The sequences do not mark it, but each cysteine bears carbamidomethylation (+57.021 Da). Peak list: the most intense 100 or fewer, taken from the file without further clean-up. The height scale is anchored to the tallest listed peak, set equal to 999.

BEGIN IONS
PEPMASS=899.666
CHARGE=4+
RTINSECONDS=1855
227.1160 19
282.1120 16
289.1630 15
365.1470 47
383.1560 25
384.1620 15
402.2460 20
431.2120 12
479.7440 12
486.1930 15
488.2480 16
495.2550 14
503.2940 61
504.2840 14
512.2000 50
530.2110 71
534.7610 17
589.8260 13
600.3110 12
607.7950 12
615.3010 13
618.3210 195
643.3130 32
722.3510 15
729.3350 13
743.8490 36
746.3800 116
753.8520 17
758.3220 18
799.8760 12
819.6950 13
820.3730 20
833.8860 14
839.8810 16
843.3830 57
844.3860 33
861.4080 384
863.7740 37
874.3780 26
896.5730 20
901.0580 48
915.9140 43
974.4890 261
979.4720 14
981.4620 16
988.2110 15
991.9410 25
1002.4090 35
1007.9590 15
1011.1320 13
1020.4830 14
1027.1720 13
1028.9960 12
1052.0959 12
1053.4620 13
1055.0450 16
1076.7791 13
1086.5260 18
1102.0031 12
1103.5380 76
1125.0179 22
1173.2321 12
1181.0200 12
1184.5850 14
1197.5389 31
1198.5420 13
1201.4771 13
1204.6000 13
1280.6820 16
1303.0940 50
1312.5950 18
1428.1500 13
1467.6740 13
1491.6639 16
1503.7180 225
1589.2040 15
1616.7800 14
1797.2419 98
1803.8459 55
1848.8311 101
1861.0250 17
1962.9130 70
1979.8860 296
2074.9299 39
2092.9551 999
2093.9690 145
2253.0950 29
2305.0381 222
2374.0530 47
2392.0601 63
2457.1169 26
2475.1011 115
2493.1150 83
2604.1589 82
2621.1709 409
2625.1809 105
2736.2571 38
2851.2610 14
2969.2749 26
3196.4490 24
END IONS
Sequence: DIASTPHELYRN[+0.9840]DYATMLPDSTEIDQDTINR
Est. probability: 0.80
Lower-ranked matches: something else - 0.20
Fragment ions:
| m/z | ion |
|---|---|
| 289.1630 | y(2) |
| 402.2460 | y(3) |
| 431.2120 | y(7)++ |
| 503.2940 | y(4) |
| 530.2110 | int. PDSTE |
| 600.3110 | y(5)-H2O |
| 618.3210 | y(5) |
| 722.3510 | b(7) |
| 743.8490 | y(13)-NH3++ |
| 746.3800 | y(6) |
| 799.8760 | y(14)-H2O++ |
| 843.3830 | y(7)-H2O |
| 844.3860 | y(7)-H2O 13C |
| 861.4080 | y(7) |
| 915.9140 | b(16)-H2O++ |
| 974.4890 | y(8) |
| 1086.5260 | y(9)-NH3 |
| 1103.5380 | y(9) |
| 1204.6000 | y(10) |
| 1303.0940 | b(23)-NH3++ |
| 1503.7180 | y(13) |
| 1589.2040 | b(28)-NH3++ |
| 1616.7800 | y(14) |
| 1848.8311 | b(16) |
| 1979.8860 | b(17) |
| 2074.9299 | b(18)-H2O |
| 2092.9551 | b(18) |
| 2093.9690 | b(18) 13C |
| 2305.0381 | b(20) |
| 2374.0530 | b(21)-H2O |
| 2392.0601 | b(21) |
| 2475.1011 | b(22)-H2O |
| 2493.1150 | b(22) |
| 2604.1589 | b(23)-H2O |

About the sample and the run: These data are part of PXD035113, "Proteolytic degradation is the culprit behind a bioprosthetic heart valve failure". Sample origin: Homo sapiens. Protease for the digest: trypsin. Acquisition was done on maXis.